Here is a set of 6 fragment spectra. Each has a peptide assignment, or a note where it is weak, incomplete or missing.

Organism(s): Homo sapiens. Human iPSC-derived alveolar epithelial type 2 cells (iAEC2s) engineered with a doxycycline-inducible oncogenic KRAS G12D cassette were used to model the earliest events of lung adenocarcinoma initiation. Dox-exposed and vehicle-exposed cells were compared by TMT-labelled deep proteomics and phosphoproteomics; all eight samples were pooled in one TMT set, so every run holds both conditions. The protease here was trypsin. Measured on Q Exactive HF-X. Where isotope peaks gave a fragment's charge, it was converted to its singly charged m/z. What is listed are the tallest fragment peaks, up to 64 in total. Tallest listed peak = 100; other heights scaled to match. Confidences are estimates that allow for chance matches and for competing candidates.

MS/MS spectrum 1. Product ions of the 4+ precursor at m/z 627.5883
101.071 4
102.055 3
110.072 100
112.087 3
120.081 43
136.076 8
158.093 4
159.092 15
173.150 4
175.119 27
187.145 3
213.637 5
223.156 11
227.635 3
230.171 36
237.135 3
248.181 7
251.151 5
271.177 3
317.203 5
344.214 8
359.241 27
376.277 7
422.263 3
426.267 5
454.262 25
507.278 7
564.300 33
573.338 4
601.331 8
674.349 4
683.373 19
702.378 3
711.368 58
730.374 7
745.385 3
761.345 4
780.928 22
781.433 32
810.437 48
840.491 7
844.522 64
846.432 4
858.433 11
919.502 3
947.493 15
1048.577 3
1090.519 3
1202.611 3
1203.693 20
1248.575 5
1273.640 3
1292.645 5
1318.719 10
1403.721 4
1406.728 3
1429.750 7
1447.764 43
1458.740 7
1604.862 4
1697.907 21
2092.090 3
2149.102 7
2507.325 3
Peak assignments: 175.119 -> y(1), 359.241 -> y(3), 674.349 -> y(6), 745.385 -> y(7), 846.432 -> y(8), 1203.693 -> y(9), 1318.719 -> y(10), 1447.764 -> y(11), 780.928 -> y(12)^2, 1697.907 -> y(13), 344.214 -> b(1), 507.278 -> b(2), 564.300 -> b(3), 711.368 -> b(4), 810.437 -> b(5), 947.493 -> b(6), 2149.102 -> b(15), 158.093 -> y(1)-17, 271.177 -> y(2)-17, 1429.750 -> y(11)-18, 683.373 -> a(4), 919.502 -> a(6), 2507.325 -> precursor, 223.156 -> internal HI-28, 237.135 -> internal VH, 251.151 -> internal HI, 102.055 -> immonium E, 110.072 -> immonium H, 112.087 -> immonium R-17, 120.081 -> immonium F, 136.076 -> immonium Y, 230.171 -> intact tag, 781.433 -> y(12)^2 13C
Peptide: [TMT6plex]-NYGFVHIEDK[TMT6plex]TAAEDAIR
Match confidence: 99%
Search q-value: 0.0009

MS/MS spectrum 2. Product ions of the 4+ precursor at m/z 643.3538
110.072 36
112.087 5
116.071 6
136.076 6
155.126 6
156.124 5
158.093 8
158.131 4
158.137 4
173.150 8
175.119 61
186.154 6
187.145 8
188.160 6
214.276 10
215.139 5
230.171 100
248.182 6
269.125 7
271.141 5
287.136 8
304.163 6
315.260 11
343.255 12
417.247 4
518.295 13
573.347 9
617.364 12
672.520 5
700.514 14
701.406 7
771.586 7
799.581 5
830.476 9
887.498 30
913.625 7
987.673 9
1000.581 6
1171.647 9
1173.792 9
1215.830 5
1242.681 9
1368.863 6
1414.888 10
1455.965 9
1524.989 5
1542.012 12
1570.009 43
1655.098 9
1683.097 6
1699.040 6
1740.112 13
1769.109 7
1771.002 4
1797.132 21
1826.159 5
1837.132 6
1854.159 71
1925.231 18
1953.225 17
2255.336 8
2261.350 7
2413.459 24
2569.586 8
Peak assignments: 175.119 -> y(1), 573.347 -> b(3), 701.406 -> b(4), 158.093 -> y(1)-17, 110.072 -> immonium H, 112.087 -> immonium R-17, 136.076 -> immonium Y, 230.171 -> intact tag
Peptide: [TMT6plex]-TLEQHDNIVTHYK[TMT6plex]NMIR
Match confidence: 60%
Also possible: another sequence or form (40%)

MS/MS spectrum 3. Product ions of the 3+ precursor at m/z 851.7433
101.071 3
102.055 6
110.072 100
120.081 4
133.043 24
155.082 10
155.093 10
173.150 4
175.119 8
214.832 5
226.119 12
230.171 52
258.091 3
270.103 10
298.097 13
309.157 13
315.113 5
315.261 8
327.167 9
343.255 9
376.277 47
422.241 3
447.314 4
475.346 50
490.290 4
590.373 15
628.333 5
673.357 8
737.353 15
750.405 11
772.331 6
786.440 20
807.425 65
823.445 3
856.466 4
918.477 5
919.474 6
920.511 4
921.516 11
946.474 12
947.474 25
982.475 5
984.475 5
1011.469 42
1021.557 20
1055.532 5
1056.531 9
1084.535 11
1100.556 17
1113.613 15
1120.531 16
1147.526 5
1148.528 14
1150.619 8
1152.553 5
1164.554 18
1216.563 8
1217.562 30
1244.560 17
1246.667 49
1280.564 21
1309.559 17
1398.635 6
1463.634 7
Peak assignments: 376.277 -> y(1), 475.346 -> y(2), 590.373 -> y(3), 750.405 -> y(4), 807.425 -> y(5), 920.511 -> y(6), 1021.557 -> y(7), 1246.667 -> y(10), 343.255 -> b(1), 490.290 -> b(2), 737.353 -> b(4), 1147.526 -> b(7), 673.357 -> b(4)-64, 786.440 -> b(5)-64, 946.474 -> b(6)-64, 315.261 -> a(1), 155.082 -> internal PG, 226.119 -> internal PGA, 258.091 -> internal C[Carbamidomethyl]P, 270.103 -> internal C[Carbamidomethyl]H-28, 298.097 -> internal C[Carbamidomethyl]H, 315.113 -> internal C[Carbamidomethyl]PG, 327.167 -> internal PGAT, 110.072 -> immonium H, 133.043 -> immonium C(cam), 230.171 -> intact tag
Peptide: [TMT6plex]-LM[Oxidation]C[Carbamidomethyl]SLC[Carbamidomethyl]HC[Carbamidomethyl]PGATIGC[Carbamidomethyl]DVK[TMT6plex]
Match confidence: 99%
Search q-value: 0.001

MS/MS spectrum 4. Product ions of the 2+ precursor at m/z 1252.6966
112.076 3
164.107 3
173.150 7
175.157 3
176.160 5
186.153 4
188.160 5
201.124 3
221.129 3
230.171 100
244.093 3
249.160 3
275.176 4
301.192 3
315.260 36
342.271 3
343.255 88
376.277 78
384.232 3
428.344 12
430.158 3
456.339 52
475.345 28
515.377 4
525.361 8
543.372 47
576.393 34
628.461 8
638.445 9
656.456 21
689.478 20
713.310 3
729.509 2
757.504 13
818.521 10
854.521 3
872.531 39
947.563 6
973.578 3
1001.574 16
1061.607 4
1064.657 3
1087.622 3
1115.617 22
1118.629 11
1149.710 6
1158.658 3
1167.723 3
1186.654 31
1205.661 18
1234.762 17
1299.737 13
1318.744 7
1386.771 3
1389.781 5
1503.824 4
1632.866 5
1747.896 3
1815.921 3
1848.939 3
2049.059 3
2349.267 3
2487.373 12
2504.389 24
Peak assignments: 376.277 -> y(1), 475.345 -> y(2), 576.393 -> y(3), 689.478 -> y(4), 818.521 -> y(5), 947.563 -> y(6), 1061.607 -> y(7), 1118.629 -> y(8), 1205.661 -> y(9), 1318.744 -> y(10), 1389.781 -> y(11), 1503.824 -> y(12), 1632.866 -> y(13), 1747.896 -> y(14), 1848.939 -> y(15), 2049.059 -> y(17), 343.255 -> b(1), 456.339 -> b(2), 543.372 -> b(3), 656.456 -> b(4), 757.504 -> b(5), 872.531 -> b(6), 1001.574 -> b(7), 1115.617 -> b(8), 1186.654 -> b(9), 1299.737 -> b(10), 1386.771 -> b(11), 1815.921 -> b(15), 525.361 -> b(3)-18, 638.445 -> b(4)-18, 854.521 -> b(6)-18, 315.260 -> a(1), 428.344 -> a(2), 515.377 -> a(3), 628.461 -> a(4), 729.509 -> a(5), 973.578 -> a(7), 1087.622 -> a(8), 1158.658 -> a(9), 2504.389 -> precursor, 201.124 -> internal IS, 244.093 -> internal EN, 430.158 -> internal DENA, 230.171 -> intact tag
Peptide: [TMT6plex]-LISLTDENALSGNEELTVK[TMT6plex]
Match confidence: 99%
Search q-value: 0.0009

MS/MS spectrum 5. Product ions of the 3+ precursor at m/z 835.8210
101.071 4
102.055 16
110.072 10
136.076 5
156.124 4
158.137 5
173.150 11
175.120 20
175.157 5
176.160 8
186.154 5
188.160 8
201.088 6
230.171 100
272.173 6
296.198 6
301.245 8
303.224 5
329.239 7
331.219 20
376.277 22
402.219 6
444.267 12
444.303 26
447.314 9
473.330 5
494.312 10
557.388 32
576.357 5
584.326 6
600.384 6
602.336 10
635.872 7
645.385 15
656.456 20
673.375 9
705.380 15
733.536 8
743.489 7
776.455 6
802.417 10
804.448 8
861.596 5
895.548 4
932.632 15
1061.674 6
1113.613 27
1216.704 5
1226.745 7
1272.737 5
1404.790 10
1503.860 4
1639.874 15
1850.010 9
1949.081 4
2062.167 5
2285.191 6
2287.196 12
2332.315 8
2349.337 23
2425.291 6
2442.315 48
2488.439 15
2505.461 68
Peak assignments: 376.277 -> y(1), 733.536 -> y(2), 861.596 -> y(3), 932.632 -> y(4), 1061.674 -> y(5), 645.385 -> y(7)^2, 1404.790 -> y(8), 1503.860 -> y(9), 1850.010 -> y(13), 1949.081 -> y(14), 2062.167 -> y(15), 331.219 -> b(1), 444.303 -> b(2), 557.388 -> b(3), 656.456 -> b(4), 743.489 -> b(5), 1216.704 -> b(10), 1272.737 -> y(7)-17, 303.224 -> a(1), 2505.461 -> precursor, 101.071 -> immonium Q, 102.055 -> immonium E, 230.171 -> intact tag
Peptide: [TMT6plex]-TLLVSTSAVDNNEAQK[TMT6plex]K[TMT6plex]
Match confidence: 99%
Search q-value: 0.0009

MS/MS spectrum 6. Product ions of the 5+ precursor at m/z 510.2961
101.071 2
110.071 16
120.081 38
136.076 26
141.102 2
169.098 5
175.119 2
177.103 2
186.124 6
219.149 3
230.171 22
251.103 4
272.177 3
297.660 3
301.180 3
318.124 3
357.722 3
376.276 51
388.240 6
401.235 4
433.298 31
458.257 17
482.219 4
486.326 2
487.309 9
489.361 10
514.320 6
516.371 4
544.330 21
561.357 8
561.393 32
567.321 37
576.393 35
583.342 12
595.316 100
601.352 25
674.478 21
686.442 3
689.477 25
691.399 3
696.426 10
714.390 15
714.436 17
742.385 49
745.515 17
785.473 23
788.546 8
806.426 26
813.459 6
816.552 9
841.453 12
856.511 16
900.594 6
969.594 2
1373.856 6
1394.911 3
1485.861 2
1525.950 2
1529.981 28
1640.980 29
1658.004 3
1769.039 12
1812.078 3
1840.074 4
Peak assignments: 175.119 -> y(1), 482.219 -> y(3), 900.594 -> b(4), 1394.911 -> b(6), 1525.950 -> b(7), 1640.980 -> b(8), 1769.039 -> b(9), 1840.074 -> b(10), 318.124 -> y(2)-17, 1812.078 -> a(10), 101.071 -> immonium Q, 110.071 -> immonium H, 120.081 -> immonium F, 230.171 -> intact tag
Peptide: [TMT6plex]-AIK[TMT6plex]EHK[TMT6plex]MDQAIIFC[Carbamidomethyl]R
Match confidence: 90%
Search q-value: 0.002